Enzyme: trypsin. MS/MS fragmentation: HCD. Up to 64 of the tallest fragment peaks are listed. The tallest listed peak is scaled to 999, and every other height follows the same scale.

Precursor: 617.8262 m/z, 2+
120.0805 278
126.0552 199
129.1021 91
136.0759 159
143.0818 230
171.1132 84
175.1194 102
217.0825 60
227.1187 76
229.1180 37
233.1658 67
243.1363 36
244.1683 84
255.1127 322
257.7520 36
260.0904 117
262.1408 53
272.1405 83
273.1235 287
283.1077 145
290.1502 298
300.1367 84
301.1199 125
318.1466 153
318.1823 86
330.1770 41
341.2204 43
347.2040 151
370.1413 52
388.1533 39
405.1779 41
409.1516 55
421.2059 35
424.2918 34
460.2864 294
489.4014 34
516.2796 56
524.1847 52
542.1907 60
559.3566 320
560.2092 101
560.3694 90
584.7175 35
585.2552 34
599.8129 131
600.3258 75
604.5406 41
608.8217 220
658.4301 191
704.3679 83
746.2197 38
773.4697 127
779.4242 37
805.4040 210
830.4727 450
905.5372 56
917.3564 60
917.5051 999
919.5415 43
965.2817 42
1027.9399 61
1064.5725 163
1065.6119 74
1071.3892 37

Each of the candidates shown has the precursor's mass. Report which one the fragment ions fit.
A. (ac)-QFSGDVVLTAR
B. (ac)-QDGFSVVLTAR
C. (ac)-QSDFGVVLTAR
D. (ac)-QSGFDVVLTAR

A

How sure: 99%
Assignments: {"y1 +R": 175.1194, "y3 +TA": 347.2040, "y4 +L": 460.2864, "y5 +V": 559.3566, "y6 +V": 658.4301, "y8 +GD": 830.4727, "y9 +S": 917.5051, "y10 +F": 1064.5725, "b2 +(ac)-QF": 318.1466, "b3 +S": 405.1779, "y3-17": 330.1770, "b2-18": 300.1367, "b2-17": 301.1199, "b3-17": 388.1533, "a1": 143.0818, "a2": 290.1502, "parent-18(2+)": 608.8217, "internal SGD": 260.0904, "F immonium": 120.0805}